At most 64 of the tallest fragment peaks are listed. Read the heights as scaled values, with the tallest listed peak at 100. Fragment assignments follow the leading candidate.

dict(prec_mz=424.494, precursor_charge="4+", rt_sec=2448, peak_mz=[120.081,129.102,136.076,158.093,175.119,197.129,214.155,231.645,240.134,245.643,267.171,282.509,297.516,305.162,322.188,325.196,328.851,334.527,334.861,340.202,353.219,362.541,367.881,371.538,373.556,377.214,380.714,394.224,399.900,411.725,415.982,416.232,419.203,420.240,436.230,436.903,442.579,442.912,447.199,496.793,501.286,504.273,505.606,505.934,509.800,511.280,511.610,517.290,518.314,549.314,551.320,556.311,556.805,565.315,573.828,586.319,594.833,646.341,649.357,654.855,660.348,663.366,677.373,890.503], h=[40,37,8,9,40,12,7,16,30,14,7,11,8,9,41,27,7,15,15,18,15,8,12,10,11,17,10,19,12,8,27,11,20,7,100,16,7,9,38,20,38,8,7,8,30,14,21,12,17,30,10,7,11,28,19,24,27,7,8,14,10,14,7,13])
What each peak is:
175.119  y1 +R
322.188  y2 +F
436.230  y3 +N
549.314  y4 +L
677.373  y5 +Q
594.833  y9^2+
663.366  y10^2+ +H
442.579  y10^3+
297.516  b7^3+
509.800  b8^2+ +Q
340.202  b8^3+
573.828  b9^2+ +Q
158.093  y1-17
305.162  y2-17
419.203  y3-17
660.348  y5-17
586.319  y9-17^2+
654.855  y10-17^2+
240.134  b2-17
120.081  b2-18^2+
353.219  b3-17
245.643  b4-17^2+
380.714  b6-17^2+
501.286  b8-17^2+
565.315  b9-17^2+
420.240  precursor-17^4+
442.912  y10^3+ isotope
Proposed sequence: KQIHNRIQQLNFR [99%]
Mods: none
Monoisotopic mass: 1693.9489 Da
Share of listed intensity explained: 54%
Cleavages seen: 8 of 12
Protein: Ras GTPase-activating protein-binding protein 2 (LOC113493164, A0A7E5VES6)
Protein's organism: Trichoplusia ni
Neutral mass: 1693.947 Da
Peptide ends: one end was not made by the enzyme

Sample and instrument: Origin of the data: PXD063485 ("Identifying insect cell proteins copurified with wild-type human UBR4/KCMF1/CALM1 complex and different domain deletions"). This sample is of Trichoplusia ni origin. Sample details: strain: High Five cells; material: purified recombinant human UBR4/KCMF1/CALM1 complex with copurified insect proteins; extract: HisTrap affinity and size-exclusion purification. The peptides come from proteins digested with Asp-N. Spectra were acquired by HCD fragmentation; the instrument was Orbitrap Exploris 480.